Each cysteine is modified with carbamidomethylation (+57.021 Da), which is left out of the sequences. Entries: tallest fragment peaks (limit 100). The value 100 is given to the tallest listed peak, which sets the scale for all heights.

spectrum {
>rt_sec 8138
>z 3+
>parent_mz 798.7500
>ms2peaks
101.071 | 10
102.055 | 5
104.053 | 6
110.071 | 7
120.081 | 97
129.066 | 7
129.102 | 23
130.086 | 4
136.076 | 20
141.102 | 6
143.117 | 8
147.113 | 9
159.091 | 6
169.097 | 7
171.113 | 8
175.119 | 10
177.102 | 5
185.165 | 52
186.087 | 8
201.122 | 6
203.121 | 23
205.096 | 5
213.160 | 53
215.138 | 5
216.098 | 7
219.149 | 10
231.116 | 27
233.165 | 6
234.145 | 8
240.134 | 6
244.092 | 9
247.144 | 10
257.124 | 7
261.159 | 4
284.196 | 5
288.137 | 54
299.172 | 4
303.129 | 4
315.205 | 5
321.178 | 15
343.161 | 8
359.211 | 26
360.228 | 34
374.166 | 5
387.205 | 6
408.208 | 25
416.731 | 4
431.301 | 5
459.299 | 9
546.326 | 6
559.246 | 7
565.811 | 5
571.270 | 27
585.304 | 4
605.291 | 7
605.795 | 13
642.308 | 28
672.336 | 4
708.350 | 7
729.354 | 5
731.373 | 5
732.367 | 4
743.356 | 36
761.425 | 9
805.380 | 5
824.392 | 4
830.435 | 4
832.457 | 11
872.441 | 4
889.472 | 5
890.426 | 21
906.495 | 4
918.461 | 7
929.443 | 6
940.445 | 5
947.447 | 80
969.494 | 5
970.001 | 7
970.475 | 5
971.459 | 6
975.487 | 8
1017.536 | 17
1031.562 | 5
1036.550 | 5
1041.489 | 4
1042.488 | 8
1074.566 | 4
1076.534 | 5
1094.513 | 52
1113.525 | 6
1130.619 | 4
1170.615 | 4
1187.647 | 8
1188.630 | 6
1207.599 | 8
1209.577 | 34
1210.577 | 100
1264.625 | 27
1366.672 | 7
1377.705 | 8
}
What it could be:
  IVFVSSQAGQLGLFGFTAYSSSK 99%
Mods: none; Molecular formula: C111H168N26O33; Taxon: Mus musculus; Residues whose order the peaks leave open: I1-V2, S6-Q7
Peak annotations: y1 +K (147.113), y2 +S (234.145), y3 +S (321.178), y4 +S (408.208), y5 +Y (571.270), y6 +A (642.308), y7 +T (743.356), y8 +F (890.426), y9 +G (947.447), y10 +F (1094.513), y11 +L (1207.599), y12 +G (1264.625), y13 +L (1377.705), b2 +IV (213.160), b3 +F (360.228), b4 +V (459.299), b5 +S (546.326), b7 +SQ (761.425), b8 +A (832.457), b9 +G (889.472), b10 +Q (1017.536), b11 +L (1130.619), b12 +G (1187.647), y1-H2O (129.102), y1-NH3 (130.086), y9-H2O (929.443), b9-NH3 (872.441), b12-NH3 (1170.615), a2 (185.165), a4 (431.301), int AG (129.066), int LG-CO (143.117), int LG (171.113), int FG-CO (177.102), int GQ (186.087), int FG (205.096), int SQ (216.098), int VF-CO (219.149), int LF-CO (233.165), int VF (247.144), int QAG (257.124), int LF (261.159), int LGL (284.196), int GQL (299.172), int SSQ (303.129), int SSQA (374.166), imm(Q) (101.071), imm(F) (120.081), imm(Y) (136.076)

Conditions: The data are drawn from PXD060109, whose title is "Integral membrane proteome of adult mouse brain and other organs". The sample material stems from Mus musculus. Sample details: genotype: wild type; material: intestine; extract: integral membrane fraction (carbonate-extracted); time: adult. The protein sample was treated with trypsin for digestion.